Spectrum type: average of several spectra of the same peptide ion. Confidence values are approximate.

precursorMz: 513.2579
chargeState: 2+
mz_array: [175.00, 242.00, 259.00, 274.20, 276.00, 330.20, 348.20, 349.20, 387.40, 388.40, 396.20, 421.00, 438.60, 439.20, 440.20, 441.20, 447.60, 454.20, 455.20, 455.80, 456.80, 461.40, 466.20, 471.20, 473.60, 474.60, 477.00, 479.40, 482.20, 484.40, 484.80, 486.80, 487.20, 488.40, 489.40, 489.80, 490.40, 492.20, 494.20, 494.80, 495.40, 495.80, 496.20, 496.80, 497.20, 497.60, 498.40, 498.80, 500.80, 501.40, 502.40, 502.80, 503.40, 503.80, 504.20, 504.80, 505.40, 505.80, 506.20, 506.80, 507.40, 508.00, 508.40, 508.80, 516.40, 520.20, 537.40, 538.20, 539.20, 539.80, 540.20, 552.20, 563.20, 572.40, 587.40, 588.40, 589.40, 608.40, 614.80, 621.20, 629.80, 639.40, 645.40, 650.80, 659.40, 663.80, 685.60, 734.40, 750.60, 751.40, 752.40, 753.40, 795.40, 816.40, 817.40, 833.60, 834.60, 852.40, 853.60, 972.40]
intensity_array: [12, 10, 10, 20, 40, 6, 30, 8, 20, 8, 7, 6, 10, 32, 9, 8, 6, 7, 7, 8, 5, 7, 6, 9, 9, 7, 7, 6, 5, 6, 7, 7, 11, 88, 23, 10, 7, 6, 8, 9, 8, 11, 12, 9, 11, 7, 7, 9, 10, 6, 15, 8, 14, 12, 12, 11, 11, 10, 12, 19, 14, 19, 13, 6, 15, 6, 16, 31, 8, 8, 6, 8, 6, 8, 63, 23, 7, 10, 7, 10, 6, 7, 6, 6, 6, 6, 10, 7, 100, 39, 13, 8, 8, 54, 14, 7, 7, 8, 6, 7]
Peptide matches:
1. DC[Carbamidomethyl]YVTLVR 99%
Mods: carbamidomethylation on C2
Intensity explained: 40%
Bonds covered: 6 of 7
Residues whose order the peaks leave open: V7-R8
Identified fragments: 274.20 [y2+ +VR]; 387.40 [y3+ +L]; 488.40 [y4+ +T]; 587.40 [y5+ +V]; 750.60 [y6+ +Y]; 455.80 [y7++ +C[Carbamidomethyl]]; 276.00 [b2+ +DC[Carbamidomethyl]]; 439.20 [b3+ +Y]; 538.20 [b4+ +V]; 639.40 [b5+ +T]; 520.20 [b4-H2O+]; 621.20 [b5-H2O+]; 734.40 [b6-H2O+]; 440.20 [b3+ iso1]; 489.40 [y4+ iso1]; 539.20 [b4+ iso1]; 588.40 [y5+ iso1]; 751.40 [y6+ iso1]

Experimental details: The sample comes from Danio rerio. Fragmentation used: CID. The fragment scans are low resolution (about ±0.5 m/z).